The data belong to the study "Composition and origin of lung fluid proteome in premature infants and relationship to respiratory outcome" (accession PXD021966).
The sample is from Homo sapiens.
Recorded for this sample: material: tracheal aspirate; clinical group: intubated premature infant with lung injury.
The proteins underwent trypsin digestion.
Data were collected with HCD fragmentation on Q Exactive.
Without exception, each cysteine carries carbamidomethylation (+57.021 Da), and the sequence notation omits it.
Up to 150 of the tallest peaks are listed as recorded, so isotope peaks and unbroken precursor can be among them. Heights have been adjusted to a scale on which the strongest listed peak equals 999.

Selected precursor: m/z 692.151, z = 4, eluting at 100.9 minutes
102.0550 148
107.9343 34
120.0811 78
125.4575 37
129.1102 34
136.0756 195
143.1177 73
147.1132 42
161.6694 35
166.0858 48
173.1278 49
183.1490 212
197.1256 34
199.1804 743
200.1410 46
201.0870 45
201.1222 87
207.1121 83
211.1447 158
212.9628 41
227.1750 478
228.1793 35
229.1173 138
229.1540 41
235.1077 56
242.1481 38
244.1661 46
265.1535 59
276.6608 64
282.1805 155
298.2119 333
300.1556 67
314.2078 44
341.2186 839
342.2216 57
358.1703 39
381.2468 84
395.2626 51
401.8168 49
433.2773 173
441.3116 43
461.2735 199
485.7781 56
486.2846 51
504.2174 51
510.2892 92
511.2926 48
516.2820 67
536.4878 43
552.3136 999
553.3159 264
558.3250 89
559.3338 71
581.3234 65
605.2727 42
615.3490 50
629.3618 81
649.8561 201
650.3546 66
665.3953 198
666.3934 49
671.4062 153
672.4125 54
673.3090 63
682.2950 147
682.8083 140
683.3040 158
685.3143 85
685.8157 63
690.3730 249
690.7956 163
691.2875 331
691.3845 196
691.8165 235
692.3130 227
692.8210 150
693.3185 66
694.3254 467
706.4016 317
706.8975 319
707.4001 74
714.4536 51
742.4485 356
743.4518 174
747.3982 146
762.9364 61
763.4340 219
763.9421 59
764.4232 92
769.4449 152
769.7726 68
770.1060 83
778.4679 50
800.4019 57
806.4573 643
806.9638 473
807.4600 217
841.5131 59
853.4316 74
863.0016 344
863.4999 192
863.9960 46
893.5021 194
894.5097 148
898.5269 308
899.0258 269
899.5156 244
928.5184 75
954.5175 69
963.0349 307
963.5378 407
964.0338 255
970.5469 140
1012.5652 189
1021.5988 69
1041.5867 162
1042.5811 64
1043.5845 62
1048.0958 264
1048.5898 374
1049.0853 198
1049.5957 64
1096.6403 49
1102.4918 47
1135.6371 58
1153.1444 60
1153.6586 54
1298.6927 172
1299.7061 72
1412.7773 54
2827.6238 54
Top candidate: LIAYPIAVEALSLIYNKDLLPNPPK (high, 99%)
Monoisotopic mass: 2764.5779 Da; Intensity explained: 72%; Protein's organism: Escherichia coli; Neutral mass: 2764.575 Da
Peaks accounted for:
- y5, 552.3136
- y3, 341.2186
- a2, 199.1804
- y14++, 806.4573
- b2, 227.1750
- y14++ 13C, 806.9638
- y17++ 13C, 963.5378
- y19++ 13C, 1048.5898
- b7, 742.4485
- y15++, 863.0016
- b3, 298.2119
- y12++ 13C, 706.8975
- y12++, 706.4016
- y16++, 898.5269
- y17++, 963.0349
- y16++ 13C, 899.0258
- y5 13C, 553.3159
- y19++, 1048.0958
- y17++ 13C2, 964.0338
- y14++ 13C2, 807.4600
- PI-CO internal, 183.1490
- y11++, 649.8561
- b4, 461.2735
- y19++ 13C2, 1049.0853
- y6, 665.3953
- Imm-Y, 136.0756
- y8, 893.5021
- y15++ 13C, 863.4999
- y18++, 1012.5652
- b7 13C, 743.4518
- a4, 433.2773
- y11, 1298.6927
- b10, 1041.5867
- PI internal, 211.1447
- PIA internal, 282.1805
- b6, 671.4062
- y8 13C, 894.5097
- Imm-E, 102.0550
- b9, 970.5469
- VE internal, 229.1173
- PIAVE internal, 510.2892
- b5, 558.3250
- LS internal, 201.1222
- PIAV internal, 381.2468
- AY-CO internal, 207.1121
- b17-NH3++, 928.5184
- y12++ 13C2, 707.4001
- y11 13C, 1299.7061
- y17-NH3++, 954.5175
- y9, 1021.5988
- AVE internal, 300.1556
- y11++ 13C, 650.3546
- PIAVEA internal, 581.3234
- b10 13C, 1042.5811
- y19++ 13C3, 1049.5957
- y5++, 276.6608
- b10 13C2, 1043.5845
- y13++, 762.9364
- y21++, 1153.1444
- b8, 841.5131
- y10, 1135.6371
- y3 13C, 342.2216
- AY internal, 235.1077
- b6 13C, 672.4125
- a7, 714.4536
- y7, 778.4679
- y6 13C, 666.3934
- LS-CO internal, 173.1278
- PIAVE internal 13C, 511.2926
- y15++ 13C2, 863.9960
- y2, 244.1661
- EA internal, 201.0870
- LSL internal, 314.2078
- y1, 147.1132
- NKD internal, 358.1703
- b2 13C, 228.1793